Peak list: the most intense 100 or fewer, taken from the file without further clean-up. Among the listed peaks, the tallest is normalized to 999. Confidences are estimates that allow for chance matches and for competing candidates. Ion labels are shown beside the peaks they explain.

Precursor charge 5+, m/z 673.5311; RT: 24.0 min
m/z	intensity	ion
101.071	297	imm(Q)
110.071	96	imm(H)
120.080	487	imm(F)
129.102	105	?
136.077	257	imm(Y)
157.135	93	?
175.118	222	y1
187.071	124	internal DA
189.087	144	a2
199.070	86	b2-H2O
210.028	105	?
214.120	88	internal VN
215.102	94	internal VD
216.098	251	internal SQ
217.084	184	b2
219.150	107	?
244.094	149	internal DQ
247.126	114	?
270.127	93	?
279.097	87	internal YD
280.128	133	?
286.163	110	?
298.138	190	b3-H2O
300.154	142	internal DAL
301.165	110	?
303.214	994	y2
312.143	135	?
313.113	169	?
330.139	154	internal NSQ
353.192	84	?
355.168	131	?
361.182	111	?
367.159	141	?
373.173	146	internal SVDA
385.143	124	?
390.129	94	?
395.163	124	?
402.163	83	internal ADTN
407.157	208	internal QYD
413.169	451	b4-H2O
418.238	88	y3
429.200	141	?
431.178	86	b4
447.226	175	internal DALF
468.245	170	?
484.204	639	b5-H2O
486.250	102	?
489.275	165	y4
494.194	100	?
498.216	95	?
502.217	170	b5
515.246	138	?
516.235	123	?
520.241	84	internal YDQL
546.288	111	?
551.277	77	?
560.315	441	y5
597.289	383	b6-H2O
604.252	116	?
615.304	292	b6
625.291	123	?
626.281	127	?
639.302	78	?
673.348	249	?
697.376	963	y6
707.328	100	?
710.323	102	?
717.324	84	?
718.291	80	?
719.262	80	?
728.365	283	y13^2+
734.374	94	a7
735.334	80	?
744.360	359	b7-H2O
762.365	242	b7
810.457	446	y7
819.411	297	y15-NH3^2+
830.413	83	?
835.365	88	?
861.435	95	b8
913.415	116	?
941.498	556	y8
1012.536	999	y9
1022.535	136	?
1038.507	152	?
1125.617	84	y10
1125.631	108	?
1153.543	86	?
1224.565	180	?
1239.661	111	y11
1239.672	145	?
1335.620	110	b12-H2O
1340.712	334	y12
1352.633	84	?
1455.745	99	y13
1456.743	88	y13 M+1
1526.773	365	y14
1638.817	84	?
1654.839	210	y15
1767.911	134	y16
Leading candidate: ESVDALFVNSQYDQLQADTNIAMIHAADKR (confidence 0.99)
PTMs: none
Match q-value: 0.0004
Stretches of unproven order: E1-S2, V3-D4, N9-Q14

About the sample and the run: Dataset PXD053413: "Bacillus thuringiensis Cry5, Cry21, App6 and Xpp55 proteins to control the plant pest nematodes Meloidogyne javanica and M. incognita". Species of origin: Bacillus thuringiensis. The protein sample was treated with trypsin for digestion. The instrument in this experiment was TripleTOF 6600.